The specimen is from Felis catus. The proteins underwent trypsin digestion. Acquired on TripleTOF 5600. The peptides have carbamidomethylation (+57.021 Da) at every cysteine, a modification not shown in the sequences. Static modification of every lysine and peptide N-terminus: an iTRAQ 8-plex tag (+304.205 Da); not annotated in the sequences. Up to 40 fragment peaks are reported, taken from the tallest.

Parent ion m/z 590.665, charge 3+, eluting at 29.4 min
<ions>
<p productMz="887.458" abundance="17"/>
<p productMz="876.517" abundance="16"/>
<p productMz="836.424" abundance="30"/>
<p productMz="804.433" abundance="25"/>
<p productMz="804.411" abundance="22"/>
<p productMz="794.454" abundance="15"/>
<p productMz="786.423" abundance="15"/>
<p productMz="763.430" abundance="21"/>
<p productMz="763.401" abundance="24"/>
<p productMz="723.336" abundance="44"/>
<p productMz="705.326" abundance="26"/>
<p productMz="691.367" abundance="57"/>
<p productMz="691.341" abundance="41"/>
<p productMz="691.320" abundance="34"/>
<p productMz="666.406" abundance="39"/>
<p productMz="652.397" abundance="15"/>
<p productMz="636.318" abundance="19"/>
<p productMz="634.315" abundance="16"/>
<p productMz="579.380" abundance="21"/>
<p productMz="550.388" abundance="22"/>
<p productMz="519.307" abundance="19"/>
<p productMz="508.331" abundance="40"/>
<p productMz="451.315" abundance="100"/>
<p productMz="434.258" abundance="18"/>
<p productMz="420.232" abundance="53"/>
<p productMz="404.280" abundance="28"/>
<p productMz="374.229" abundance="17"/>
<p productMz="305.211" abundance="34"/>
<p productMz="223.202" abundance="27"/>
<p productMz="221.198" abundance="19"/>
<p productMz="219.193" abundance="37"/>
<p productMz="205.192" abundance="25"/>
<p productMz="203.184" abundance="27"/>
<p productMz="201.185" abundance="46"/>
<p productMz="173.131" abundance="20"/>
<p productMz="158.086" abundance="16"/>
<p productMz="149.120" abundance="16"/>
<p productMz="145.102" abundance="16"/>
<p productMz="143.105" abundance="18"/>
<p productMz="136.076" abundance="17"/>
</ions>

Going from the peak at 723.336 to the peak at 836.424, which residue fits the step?
The spacing comes out at 113.088. That corresponds to leucine or isoleucine (L/I), residue mass 113.084.

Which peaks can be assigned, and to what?
305.211 tag ion
420.232 b1+
451.315 y1+
550.388 y2+
636.318 b3+
705.326 b4-H2O+
723.336 b4+
836.424 b5+

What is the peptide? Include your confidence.
DSESLVMGPVK
Confidence: 99%

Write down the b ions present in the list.
b1, b3, b4 and b5.

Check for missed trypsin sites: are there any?
Missed sites: 0.

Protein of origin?
E3 ubiquitin-protein ligase (DTX3L, A0ABI7Z3F3), residues 356 to 366.

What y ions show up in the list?
y1 and y2.